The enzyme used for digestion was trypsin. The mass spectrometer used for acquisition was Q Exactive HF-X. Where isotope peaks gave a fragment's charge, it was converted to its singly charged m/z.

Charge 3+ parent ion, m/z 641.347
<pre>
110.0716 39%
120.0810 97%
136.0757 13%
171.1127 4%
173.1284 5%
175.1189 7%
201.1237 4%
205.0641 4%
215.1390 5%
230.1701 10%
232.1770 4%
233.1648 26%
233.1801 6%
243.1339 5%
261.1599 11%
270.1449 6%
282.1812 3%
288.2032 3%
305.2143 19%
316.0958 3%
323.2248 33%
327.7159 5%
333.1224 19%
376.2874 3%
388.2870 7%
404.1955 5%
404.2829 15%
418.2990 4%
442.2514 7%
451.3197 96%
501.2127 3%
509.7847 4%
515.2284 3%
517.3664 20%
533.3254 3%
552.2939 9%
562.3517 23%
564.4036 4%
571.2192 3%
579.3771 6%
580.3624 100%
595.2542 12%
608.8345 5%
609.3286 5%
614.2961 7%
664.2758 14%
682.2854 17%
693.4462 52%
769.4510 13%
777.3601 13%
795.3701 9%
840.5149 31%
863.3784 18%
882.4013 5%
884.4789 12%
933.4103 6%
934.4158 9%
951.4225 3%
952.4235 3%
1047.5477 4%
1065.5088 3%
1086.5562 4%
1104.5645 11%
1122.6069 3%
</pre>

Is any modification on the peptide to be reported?
Yes - oxidation on M1 and a TMTpro tag on K14.

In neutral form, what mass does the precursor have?
Neutral mass: 1921.019 Da; formula: (m/z − 1.00728) × 3.

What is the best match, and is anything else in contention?
#1 M(+15.99)GQVYSLSSIFLEK(+304.21) - high

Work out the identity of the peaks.
451.3197 (y1 +K(+304.21)); 580.3624 (y2 +E); 693.4462 (y3 +L); 840.5149 (y4 +F); 205.0641 (b2 +M(+15.99)G); 333.1224 (b3 +Q); 595.2542 (b5 +VY); 682.2854 (b6 +S); 795.3701 (b7 +L); 882.4013 (b8 +S); 562.3517 (y2-H2O); 316.0958 (b3-NH3); 664.2758 (b6-H2O); 777.3601 (b7-H2O); 951.4225 (b9-H2O); 173.1284 (SL-CO internal); 201.1237 (SL internal); 215.1390 (LE-CO internal); 233.1648 (IF-CO internal); 243.1339 (LE internal); 261.1599 (IF internal); 120.0810 (imm(F)); 136.0757 (imm(Y)); 305.2143 (cleaved tag); 952.4235 (b9-H2O iso1)

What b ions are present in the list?
b2, b3, b5, b6, b7 and b8.

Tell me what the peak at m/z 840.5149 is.
That peak, m/z 840.5149, is y4: the last 4 residues (FLEK), charge 1+.